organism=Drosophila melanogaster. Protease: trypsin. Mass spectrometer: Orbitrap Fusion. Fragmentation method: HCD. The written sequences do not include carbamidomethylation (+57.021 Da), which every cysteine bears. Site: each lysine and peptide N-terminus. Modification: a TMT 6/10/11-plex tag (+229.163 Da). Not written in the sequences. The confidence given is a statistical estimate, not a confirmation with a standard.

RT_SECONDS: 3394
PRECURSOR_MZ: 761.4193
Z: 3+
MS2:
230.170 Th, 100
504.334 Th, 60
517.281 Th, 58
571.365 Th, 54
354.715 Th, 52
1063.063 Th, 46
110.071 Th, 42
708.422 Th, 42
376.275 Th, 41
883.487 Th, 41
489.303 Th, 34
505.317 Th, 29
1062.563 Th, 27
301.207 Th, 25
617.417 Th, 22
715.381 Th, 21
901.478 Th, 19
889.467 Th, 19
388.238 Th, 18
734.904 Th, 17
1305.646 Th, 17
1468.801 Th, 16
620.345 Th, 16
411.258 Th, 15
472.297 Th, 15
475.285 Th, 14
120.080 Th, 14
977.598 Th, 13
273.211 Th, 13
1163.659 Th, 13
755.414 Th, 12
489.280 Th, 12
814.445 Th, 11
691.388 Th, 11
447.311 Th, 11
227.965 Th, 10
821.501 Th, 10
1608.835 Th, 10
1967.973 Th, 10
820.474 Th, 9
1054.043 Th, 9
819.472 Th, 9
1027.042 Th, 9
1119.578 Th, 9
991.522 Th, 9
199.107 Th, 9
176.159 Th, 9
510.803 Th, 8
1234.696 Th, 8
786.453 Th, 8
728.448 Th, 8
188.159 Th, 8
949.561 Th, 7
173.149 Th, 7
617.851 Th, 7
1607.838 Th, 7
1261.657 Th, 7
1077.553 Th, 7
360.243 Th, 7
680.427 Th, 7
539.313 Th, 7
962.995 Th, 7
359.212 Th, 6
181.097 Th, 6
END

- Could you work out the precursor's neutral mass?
  In daltons, 2281.236, from (m/z − 1.00728) × 3.

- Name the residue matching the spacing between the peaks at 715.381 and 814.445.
  A residue mass of 99.068, that of valine (V), matches the observed gap of 99.064.

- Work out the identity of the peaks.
  376.275: y_1
505.317: y_2
620.345: y_3
977.598: y_4
489.303: y_4++
1163.659: y_6
1234.696: y_7
617.851: y_7++
691.388: y_8++
1468.801: y_9
734.904: y_9++
883.487: y_12++
991.522: y_14++
301.207: b_1
388.238: b_2
517.281: b_3
715.381: b_5
814.445: b_6
901.478: b_7
1119.578: b_9
1305.646: b_11
889.467: b_13++
273.211: a_1
360.243: a_2
489.280: a_3
786.453: a_6
755.414: parent-H2O+++
181.097: internal PT-H2O
199.107: internal PT
120.080: Imm-F
230.170: tag ion

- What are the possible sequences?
  ASEPTVSFAADKDEK
Confidence: 0.99

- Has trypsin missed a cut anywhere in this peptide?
  1, namely after K12.